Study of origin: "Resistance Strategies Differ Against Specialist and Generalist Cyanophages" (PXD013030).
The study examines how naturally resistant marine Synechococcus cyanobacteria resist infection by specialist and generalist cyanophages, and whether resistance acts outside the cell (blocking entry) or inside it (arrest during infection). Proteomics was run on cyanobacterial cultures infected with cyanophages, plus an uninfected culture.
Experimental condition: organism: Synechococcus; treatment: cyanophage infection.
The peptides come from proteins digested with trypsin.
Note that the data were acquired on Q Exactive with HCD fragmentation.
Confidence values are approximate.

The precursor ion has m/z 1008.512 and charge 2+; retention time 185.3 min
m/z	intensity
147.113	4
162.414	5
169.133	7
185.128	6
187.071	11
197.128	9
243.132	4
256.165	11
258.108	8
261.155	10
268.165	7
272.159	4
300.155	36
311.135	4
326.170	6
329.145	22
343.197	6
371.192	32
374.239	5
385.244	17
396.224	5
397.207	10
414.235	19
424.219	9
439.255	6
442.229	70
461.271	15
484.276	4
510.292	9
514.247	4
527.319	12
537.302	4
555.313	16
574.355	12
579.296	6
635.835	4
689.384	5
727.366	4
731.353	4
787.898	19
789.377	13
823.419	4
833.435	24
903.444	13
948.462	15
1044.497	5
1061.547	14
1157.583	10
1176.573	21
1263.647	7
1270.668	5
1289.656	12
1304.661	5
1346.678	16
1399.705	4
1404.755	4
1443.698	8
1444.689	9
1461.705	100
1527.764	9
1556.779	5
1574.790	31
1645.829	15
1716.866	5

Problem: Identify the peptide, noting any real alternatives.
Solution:
* GEIAAIN[+0.9840]GLDLDGSDLSLNK (confidence 99%)

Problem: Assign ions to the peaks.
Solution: {"y1": 147.113, "int IA": 185.128, "b2": 187.071, "int EI": 243.132, "int IAA": 256.165, "y2": 261.155, "a3": 272.159, "b3": 300.155, "a4": 343.197, "b4": 371.192, "y3": 374.239, "a5": 414.235, "b5-H2O": 424.219, "b5": 442.229, "y4": 461.271, "a6": 527.319, "b6-H2O": 537.302, "b6": 555.313, "y5": 574.355, "y6": 689.384, "b8": 727.366, "y14++": 731.353, "y15++": 787.898, "y16++": 823.419, "y8": 833.435, "y9": 948.462, "y10": 1061.547, "y11": 1176.573, "y12": 1289.656, "y13": 1346.678, "y14-H2O": 1443.698, "y14-NH3": 1444.689, "y14": 1461.705, "y15-H2O": 1556.779, "y15": 1574.790, "y16": 1645.829, "y17": 1716.866}